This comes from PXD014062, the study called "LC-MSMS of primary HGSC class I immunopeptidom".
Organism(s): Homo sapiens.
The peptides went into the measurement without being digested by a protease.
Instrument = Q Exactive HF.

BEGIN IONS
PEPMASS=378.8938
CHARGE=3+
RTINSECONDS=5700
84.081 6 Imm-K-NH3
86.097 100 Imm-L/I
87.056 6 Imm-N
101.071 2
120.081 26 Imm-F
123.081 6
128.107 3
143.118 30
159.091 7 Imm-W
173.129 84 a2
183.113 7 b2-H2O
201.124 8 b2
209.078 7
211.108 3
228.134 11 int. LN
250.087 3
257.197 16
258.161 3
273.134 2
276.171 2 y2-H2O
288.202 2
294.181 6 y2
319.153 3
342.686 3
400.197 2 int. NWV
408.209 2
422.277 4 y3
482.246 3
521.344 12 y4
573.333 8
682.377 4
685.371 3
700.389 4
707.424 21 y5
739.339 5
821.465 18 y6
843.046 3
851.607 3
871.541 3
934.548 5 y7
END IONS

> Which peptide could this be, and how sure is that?
  SILNWVKFK, 99%

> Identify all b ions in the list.
b2.